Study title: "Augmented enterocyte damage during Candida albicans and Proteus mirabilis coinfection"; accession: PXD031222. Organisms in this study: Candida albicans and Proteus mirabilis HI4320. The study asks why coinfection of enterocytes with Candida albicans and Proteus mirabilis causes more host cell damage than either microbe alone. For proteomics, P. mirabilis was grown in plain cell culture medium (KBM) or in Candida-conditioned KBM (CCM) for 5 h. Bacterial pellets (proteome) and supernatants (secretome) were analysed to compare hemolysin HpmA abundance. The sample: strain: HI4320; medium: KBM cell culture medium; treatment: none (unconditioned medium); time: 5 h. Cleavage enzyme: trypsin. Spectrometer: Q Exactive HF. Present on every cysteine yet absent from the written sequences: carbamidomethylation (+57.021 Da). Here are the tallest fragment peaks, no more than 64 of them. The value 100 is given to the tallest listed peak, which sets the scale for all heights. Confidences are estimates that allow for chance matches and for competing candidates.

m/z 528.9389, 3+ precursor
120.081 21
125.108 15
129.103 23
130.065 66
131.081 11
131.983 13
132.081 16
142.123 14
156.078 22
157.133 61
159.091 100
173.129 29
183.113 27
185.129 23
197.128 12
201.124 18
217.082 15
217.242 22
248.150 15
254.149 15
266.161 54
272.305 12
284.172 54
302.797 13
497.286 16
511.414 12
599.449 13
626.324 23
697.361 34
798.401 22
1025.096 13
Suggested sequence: LSAITDWTAENVHK [90%]
Cleavages seen: 6 of 13
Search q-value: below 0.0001
Protein match: Glutamate--tRNA ligase (gltX, B4EZQ7)
Position in protein: 396-409
Taxon: Proteus mirabilis
Measured neutral mass: 1583.795 Da
Order not shown by the fragments: L1-S2, A3-W7, N11-V12, H13-K14
Peak identities: 129.103 is y1-H2O, 157.133 is int AI-CO, 159.091 is imm. W, 173.129 is a2, 183.113 is b2-H2O, 185.129 is int AI, 201.124 is b2, 217.082 is int TD, 254.149 is b3-H2O, 266.161 is y2-H2O, 284.172 is y2, 497.286 is y4, 626.324 is y5, 697.361 is y6, 798.401 is y7